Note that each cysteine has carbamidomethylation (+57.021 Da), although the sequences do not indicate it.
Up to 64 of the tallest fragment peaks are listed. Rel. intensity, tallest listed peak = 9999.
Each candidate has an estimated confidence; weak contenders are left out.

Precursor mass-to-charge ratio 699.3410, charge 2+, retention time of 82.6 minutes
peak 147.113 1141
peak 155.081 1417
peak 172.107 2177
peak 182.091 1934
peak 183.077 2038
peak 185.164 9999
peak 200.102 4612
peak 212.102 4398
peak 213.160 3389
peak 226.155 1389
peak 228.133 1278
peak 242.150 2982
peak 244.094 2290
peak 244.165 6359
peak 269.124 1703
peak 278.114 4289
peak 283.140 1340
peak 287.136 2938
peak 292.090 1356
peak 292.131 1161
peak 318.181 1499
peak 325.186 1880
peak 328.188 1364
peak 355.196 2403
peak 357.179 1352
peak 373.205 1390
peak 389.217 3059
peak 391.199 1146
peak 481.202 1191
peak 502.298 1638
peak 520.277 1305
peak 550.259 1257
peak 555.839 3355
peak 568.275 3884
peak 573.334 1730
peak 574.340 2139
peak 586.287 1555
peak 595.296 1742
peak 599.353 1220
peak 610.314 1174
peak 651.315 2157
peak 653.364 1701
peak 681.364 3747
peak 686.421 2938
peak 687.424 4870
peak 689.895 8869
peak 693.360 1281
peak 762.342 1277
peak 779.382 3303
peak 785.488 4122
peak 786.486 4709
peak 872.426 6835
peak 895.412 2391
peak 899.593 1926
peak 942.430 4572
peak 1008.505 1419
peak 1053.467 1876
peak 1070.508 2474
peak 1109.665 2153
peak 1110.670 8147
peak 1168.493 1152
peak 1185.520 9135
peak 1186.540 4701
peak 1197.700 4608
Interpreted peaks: 147.113: y1+, 185.164: a2+, 213.160: b2+, 226.155: y2-H2O+, 244.165: y2+, 328.188: b3+, 355.196: y3-H2O+, 357.179: int. LDQ, 373.205: y3+, 520.277: y4+, 651.315: y5+, 762.342: y6-NH3+, 779.382: y6+, 942.430: y7+, 1053.467: y8-NH3+, 1070.508: y8+, 1168.493: y9-NH3+, 1185.520: y9+
Call: VLDQYQMFEPK (very high, 99%)
Monoisotopic mass: 1396.6697 Da
Precursor mass error: -1.6 ppm
Observed mass: 1396.667 Da
Order not fixed by the main ion series: V1-L2

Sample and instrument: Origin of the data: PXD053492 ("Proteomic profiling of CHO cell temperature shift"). Sample source (organism): Cricetulus griseus. Recorded for this sample: strain: CHO-K1 (monoclonal antibody producing); material: cells; medium: SFM-II; treatment: 37 °C (no shift). The protease used was trypsin. Instrument: Orbitrap Eclipse; fragmentation: HCD.